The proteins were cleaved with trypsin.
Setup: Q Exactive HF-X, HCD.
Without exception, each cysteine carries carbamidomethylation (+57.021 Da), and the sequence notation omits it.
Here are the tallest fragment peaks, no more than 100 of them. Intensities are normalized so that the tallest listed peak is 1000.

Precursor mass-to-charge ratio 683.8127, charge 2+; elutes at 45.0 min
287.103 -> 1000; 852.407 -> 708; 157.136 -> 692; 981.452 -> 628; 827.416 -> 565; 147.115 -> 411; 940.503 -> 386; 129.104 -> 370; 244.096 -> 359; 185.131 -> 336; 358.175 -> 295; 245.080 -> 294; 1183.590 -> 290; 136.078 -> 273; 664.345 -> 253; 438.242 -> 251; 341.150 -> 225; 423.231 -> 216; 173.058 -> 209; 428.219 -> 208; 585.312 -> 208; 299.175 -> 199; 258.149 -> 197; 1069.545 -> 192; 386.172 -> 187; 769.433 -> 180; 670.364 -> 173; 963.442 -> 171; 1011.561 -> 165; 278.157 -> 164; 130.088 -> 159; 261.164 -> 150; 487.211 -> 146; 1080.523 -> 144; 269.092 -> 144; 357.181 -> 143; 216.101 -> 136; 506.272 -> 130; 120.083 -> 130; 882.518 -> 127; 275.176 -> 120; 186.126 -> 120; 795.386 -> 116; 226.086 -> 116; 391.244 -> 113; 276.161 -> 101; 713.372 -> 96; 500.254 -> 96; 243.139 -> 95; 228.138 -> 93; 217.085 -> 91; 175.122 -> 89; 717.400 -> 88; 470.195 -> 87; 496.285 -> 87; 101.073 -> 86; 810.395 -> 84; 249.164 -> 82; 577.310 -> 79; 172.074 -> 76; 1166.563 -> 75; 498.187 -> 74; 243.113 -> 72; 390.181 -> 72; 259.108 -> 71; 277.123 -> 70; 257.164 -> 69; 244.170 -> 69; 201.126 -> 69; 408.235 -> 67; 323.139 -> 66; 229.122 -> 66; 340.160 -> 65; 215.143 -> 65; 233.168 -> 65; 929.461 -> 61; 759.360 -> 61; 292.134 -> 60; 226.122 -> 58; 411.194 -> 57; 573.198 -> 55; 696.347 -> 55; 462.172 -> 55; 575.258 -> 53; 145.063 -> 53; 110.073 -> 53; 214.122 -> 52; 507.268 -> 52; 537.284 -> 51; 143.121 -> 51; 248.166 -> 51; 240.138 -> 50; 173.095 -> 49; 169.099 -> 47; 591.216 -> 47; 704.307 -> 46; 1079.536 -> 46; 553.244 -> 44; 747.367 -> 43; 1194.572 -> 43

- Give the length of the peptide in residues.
  It has 13 residues.

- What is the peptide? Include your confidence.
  {"DGNVEGMSADIMK": 0.99}

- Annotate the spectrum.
  * 287.103 = b3
* 852.407 = y8
* 981.452 = y9
* 147.115 = y1
* 129.104 = y1-18
* 358.175 = a4
* 664.345 = y6
* 173.058 = b2
* 386.172 = b4
* 963.442 = y9-18
* 278.157 = y2
* 130.088 = y1-17
* 1080.523 = y10
* 269.092 = b3-18
* 506.272 = y4
* 795.386 = y7
* 391.244 = y3
* 577.310 = y5
* 498.187 = b5-17
* 259.108 = a3
* 145.063 = a2
* 1194.572 = y11
Probable second peptide in the scan: ALNEINQFYQK [z=2] - b2 185.131, y2 275.176, b3 299.175, b4 428.219, y3 438.242, y4 585.312, y5 713.372, y6 827.416, y7 940.503, y8 1069.545, y9 1183.590